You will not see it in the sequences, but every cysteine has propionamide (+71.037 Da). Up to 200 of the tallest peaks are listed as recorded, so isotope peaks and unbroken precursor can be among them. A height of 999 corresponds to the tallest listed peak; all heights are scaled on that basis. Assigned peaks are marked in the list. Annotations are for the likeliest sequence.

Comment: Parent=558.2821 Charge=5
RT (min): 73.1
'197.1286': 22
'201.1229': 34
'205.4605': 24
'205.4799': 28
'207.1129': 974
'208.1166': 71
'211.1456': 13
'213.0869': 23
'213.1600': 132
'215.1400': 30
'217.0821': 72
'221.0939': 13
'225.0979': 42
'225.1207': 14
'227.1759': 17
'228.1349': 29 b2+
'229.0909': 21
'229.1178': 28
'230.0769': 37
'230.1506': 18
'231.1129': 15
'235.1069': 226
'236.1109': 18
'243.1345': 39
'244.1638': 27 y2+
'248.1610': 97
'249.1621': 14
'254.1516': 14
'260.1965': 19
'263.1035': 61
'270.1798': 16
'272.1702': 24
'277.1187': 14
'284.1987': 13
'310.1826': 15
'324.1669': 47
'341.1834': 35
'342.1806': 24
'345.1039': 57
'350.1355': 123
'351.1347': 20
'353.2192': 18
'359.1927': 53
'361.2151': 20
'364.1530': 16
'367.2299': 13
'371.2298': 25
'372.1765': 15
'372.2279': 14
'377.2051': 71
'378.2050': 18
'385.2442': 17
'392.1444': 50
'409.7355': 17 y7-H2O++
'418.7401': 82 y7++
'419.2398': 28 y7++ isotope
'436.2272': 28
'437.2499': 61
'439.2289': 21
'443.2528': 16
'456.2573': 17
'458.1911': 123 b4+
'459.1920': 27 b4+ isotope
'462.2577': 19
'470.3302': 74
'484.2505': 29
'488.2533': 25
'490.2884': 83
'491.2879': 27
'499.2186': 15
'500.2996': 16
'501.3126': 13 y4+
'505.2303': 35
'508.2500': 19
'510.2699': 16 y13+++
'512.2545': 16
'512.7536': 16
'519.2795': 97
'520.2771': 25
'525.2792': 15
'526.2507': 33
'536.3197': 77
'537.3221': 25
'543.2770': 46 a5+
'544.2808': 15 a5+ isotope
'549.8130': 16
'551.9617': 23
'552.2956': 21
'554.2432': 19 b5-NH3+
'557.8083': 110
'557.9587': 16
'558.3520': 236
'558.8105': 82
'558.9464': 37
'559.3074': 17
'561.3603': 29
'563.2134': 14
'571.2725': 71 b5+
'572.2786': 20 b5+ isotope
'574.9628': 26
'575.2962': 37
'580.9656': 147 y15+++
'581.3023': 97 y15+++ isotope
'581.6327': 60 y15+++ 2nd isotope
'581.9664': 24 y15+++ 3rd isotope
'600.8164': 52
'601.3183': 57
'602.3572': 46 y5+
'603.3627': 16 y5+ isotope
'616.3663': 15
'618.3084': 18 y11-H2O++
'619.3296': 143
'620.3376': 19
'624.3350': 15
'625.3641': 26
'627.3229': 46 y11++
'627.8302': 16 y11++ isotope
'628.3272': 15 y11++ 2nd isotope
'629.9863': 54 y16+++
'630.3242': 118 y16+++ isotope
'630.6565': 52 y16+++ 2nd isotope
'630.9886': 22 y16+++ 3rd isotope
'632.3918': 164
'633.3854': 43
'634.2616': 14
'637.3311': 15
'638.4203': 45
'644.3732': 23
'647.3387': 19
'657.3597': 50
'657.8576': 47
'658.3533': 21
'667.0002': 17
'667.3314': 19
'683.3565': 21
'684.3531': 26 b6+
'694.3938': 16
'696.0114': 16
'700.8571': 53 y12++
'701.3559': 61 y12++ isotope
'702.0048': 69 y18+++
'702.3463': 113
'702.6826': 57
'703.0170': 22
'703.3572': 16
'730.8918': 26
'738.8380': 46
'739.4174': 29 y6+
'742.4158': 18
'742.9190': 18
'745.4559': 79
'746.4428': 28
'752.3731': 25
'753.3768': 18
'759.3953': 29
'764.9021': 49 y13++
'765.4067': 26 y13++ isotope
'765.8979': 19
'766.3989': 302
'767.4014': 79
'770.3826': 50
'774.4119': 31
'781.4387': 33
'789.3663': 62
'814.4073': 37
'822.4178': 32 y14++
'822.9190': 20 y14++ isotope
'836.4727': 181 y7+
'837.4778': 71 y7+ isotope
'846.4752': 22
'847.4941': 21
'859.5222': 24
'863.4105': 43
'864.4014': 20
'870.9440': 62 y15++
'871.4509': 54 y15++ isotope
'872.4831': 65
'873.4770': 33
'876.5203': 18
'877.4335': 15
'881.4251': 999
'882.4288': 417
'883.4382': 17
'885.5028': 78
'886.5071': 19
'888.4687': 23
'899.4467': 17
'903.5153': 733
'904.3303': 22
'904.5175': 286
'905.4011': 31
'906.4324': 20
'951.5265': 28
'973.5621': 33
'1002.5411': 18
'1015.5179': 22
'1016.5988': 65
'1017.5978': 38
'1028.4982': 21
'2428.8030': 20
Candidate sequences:
1. INDDLISEFPDKFGSCVPHTTRPK	90%
Chemical formula: C123H191N33O39S | Monoisotopic mass: 2786.3698 Da | Mass error: +1.6 ppm | Matched intensity: 18% | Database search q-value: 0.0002 | Neutral mass: 2786.374 Da | Order not shown by the fragments: I1-N2, S7-E8, G14-V17, T21-R22, P23-K24

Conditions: Species sampled: Homo sapiens. Sample conditions: material: anti-Flag immunoprecipitate from whole-cell lysate; extract: Flag affinity pull-down, SDS-PAGE gel bands. The protease here was trypsin. Recorded with HCD fragmentation (instrument: Q Exactive HF).